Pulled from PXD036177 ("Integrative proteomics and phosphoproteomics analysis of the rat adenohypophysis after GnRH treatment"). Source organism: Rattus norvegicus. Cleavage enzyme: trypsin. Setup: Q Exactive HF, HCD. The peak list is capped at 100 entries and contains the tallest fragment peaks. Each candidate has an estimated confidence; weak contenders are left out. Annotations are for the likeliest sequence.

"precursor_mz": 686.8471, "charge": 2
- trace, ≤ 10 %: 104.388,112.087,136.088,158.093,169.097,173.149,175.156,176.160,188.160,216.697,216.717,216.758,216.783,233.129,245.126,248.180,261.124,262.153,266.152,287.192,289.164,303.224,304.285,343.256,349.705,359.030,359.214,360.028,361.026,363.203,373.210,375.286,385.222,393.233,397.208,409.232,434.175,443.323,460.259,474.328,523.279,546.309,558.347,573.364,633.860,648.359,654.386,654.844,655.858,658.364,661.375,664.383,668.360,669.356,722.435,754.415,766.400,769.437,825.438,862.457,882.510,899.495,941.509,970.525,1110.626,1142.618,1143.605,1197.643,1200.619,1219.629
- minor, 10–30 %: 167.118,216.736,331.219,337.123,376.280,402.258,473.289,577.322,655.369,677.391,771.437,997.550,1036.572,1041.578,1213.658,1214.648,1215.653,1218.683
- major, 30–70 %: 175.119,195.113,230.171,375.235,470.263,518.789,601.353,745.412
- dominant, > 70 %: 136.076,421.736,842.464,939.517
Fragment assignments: [(175.119, "y_1 +R"), (409.232, "y_3 +PH"), (577.322, "y_5 +PA"), (648.359, "y_6 +A"), (745.412, "y_7 +P"), (373.210, "y_7^2+"), (842.464, "y_8 +P"), (421.736, "y_8^2+"), (939.517, "y_9 +P"), (470.263, "y_9^2+"), (1036.572, "y_10 +P"), (518.789, "y_10^2+"), (337.123, "b_2 +[Acetyl]-MY"), (434.175, "b_3 +P"), (158.093, "y_1-NH3"), (825.438, "y_8-NH3"), (167.118, "internal-PP-CO"), (169.097, "internal-PA"), (195.113, "internal-PP"), (233.129, "internal-YP-CO"), (261.124, "internal-YP"), (266.152, "internal-PPA"), (363.203, "internal-PPPA"), (460.259, "internal-PPPPA"), (112.087, "immonium R-NH3"), (136.076, "immonium Y")]
Proposed sequence: [Acetyl]-MYPPPPAPAPHR
Estimated probability: 0.99
Modifications: acetylation on the N-terminus; Monoisotopic mass: 1371.6758 Da; Share of listed intensity explained: 55%; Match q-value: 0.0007; Neutral mass: 1371.680 Da; Order not shown by the fragments: M1-Y2, P8-A9, P10-H11